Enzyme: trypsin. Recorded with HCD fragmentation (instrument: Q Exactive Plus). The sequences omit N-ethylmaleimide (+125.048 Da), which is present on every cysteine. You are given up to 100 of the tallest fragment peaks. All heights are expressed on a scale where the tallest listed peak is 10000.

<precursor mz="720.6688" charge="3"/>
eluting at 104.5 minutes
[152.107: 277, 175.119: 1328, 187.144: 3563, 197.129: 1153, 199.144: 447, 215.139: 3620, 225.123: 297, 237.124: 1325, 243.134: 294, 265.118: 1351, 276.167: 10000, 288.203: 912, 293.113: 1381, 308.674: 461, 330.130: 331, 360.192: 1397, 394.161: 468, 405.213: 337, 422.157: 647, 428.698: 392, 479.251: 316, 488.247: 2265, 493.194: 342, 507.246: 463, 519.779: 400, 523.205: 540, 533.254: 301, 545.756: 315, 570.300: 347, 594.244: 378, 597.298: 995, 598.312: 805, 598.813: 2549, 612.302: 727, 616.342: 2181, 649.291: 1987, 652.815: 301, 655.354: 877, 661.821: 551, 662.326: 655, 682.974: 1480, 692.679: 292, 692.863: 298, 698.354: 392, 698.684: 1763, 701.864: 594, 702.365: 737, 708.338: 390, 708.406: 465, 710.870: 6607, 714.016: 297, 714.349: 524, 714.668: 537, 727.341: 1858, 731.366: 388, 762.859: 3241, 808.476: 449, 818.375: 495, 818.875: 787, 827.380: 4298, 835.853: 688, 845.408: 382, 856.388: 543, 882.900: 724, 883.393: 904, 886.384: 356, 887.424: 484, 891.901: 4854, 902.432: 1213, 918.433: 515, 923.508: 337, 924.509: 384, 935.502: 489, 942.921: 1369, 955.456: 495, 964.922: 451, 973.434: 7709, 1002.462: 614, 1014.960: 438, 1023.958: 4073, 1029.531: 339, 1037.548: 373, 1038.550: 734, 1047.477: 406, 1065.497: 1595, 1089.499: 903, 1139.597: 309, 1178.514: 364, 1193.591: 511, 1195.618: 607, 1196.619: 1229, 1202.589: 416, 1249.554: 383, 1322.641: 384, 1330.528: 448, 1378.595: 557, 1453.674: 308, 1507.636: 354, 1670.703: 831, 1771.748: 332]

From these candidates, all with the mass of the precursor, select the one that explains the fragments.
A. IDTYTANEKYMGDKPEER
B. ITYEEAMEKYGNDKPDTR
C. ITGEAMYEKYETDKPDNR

B
The counts of b and y ions that match are 2 for A, 24 for B and 5 for C.

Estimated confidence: 99%
Assigned peaks: y1 at 175.119, a2 at 187.144, b2-H2O at 197.129, b2 at 215.139, TY-CO internal at 237.124, TY internal at 265.118, y2 at 276.167, YE internal at 293.113, y5^2+ at 308.674, EEA internal at 330.130, b3-H2O at 360.192, TYE internal at 394.161, YEE internal at 422.157, a4 at 479.251, y4 at 488.247, YEEA internal at 493.194, b4 at 507.246, TYEE internal at 523.205, y9^2+ at 533.254, y10^2+ at 597.298, y5 at 616.342, b11-H2O^2+ at 649.291, y11-H2O^2+ at 652.815, y11^2+ at 661.821, y11^2+ 13C at 662.326, y17^3+ at 682.974, y6-NH3 at 714.349, p-H2O^3+ at 714.668, y12^2+ at 727.341, y6 at 731.366, y13^2+ at 762.859, y14-H2O^2+ at 818.375, y14-NH3^2+ at 818.875, y14^2+ at 827.380, y7 at 845.408, y15-H2O^2+ at 882.900, y15-NH3^2+ at 883.393, y15^2+ at 891.901, y8 at 902.432, b16^2+ at 942.921, y16-NH3^2+ at 964.922, y16^2+ at 973.434, y17-H2O^2+ at 1014.960, y17^2+ at 1023.958, y9-H2O at 1047.477, y9 at 1065.497, y10 at 1193.591, y11 at 1322.641, y12 at 1453.674